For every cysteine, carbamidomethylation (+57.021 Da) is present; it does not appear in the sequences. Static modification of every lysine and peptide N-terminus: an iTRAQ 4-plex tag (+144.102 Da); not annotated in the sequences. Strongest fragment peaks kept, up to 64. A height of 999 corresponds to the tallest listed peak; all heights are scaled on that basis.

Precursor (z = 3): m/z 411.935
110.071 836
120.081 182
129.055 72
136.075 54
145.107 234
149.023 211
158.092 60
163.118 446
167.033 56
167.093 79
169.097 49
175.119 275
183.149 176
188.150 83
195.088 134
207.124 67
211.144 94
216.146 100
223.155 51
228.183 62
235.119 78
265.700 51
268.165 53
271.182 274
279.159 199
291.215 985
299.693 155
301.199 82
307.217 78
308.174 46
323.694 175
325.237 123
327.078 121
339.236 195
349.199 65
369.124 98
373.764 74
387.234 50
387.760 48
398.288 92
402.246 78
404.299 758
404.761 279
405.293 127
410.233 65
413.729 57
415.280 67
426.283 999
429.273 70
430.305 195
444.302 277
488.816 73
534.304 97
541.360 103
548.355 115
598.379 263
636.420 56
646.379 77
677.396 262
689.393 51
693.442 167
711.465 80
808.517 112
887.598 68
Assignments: [(291.215, "y1 +K"), (404.299, "y2 +I"), (541.360, "y3 +H"), (271.182, "y3^2"), (598.379, "y4 +G"), (299.693, "y4^2"), (711.465, "y5 +L"), (808.517, "y6 +P"), (404.761, "y6^2"), (216.146, "b1 +A"), (426.283, "b3 +PL"), (636.420, "b5 +PL"), (693.442, "b6 +G"), (188.150, "a1"), (398.288, "a3"), (167.093, "int GH-CO"), (183.149, "int PL-CO"), (195.088, "int GH"), (211.144, "int PL"), (268.165, "int PLG"), (308.174, "int LGH"), (110.071, "imm(H)"), (145.107, "whole tag")]
Suggested sequence: APLPLGHIK
Probability correct: 0.99
Close rivals: none in contention
Mods: only the fixed ones | Intensity explained: 57% | Backbone bonds with an ion: 7 of 8 | From protein: Leukotriene A-4 hydrolase (LTA4H, P09960) | Protein's organism: Homo sapiens | Precursor neutral mass: 1232.783 Da | Residues the ladder does not order: P2-L3

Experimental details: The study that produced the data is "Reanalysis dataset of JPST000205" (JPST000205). Biological source: Homo sapiens. Sample conditions: strain: HCT116; material: cells; health: colorectal cancer; itraq mix: metastatic clone (116, 117) vs non-metastatic parent clone (114, 115). For digestion, trypsin was used. Spectra were acquired on LTQ Orbitrap Velos.